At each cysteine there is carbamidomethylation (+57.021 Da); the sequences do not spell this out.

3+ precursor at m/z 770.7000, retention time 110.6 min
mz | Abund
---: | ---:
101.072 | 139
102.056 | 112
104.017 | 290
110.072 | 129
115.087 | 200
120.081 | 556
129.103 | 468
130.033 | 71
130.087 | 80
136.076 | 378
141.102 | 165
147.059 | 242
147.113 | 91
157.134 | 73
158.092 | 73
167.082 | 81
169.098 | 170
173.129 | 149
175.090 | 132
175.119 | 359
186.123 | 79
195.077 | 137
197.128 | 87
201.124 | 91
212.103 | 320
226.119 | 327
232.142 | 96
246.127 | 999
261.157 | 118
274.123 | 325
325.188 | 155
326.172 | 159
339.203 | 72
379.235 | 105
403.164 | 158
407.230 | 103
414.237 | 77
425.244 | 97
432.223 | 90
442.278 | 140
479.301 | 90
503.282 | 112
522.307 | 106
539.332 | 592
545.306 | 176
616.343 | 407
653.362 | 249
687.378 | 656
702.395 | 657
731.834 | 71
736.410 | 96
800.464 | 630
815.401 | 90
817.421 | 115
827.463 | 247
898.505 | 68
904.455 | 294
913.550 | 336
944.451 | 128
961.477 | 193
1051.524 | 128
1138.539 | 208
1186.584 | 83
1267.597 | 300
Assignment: [+43.0058]-MVPGKPMCVESFSDYPPLGR
Confidence in the match: fairly high
Other possibilities: none close
Mods: carbamylation on the N-terminus; Calculated mass: 2309.0643 Da; Precursor mass error: +6.0 ppm; Explained intensity: 41%; Observed mass: 2309.078 Da; Residues the ladder does not order: M1-V2, P3-V9, E10-S11, P17-L18
Annotation: E immonium (102.056); F immonium (120.081); Y immonium (136.076); a1 (147.059); y1-NH3 (158.092); y1 (175.119); int(GK) (186.123); int(VP) (197.128); y2 (232.142); a2 (246.127); b2 (274.123); y4 (442.278); y5-NH3 (522.307); y5 (539.332); y6 (702.395); y7 (817.421); y8 (904.455); y9 (1051.524); y11 (1267.597)

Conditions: The material is from Homo sapiens. Sample conditions: material: peripheral blood mononuclear cells; treatment: inflammatory stimulation plus dexamethasone; extract: cytoplasmic proteins. Ions fragmented via HCD.